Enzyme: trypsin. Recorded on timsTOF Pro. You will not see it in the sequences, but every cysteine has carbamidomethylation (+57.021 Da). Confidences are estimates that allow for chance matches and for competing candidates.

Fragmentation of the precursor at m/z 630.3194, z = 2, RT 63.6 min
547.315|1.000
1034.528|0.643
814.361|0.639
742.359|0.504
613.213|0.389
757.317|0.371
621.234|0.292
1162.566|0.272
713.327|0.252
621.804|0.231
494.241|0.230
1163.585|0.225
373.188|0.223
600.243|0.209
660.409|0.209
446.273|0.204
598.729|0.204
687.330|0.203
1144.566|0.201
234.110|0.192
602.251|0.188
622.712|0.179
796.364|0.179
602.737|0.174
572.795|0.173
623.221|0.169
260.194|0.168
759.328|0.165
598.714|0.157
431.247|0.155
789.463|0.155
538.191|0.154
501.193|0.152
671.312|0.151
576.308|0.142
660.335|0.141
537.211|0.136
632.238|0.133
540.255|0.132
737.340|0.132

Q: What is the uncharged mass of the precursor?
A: 1258.624 Da, from (m/z − 1.00728) × 2.

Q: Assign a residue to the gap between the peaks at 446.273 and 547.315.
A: Measured gap 101.042 versus residue mass 101.048: a match to threonine (T).

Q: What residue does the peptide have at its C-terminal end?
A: Lysine (K).

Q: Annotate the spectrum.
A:
260.194 → y2
373.188 → internal MQL
446.273 → y3
547.315 → y4
572.795 → y9-H2O²⁺
600.243 → b5
621.804 → parent-NH3²⁺
660.409 → y5
713.327 → b6
796.364 → b7-H2O
814.361 → b7
1034.528 → y8
1144.566 → y9-H2O
1162.566 → y9

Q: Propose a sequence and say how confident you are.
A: PQDMQLTWLK (99%)

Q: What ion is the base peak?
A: The annotation at m/z 547.315 is y4, which stands for the last 4 residues (TWLK), charge 1+.

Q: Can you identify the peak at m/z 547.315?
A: For m/z 547.315, the assignment is y4: the last 4 residues (TWLK), charge 1+.

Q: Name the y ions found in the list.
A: y2, y3, y4, y5, y8 and y9.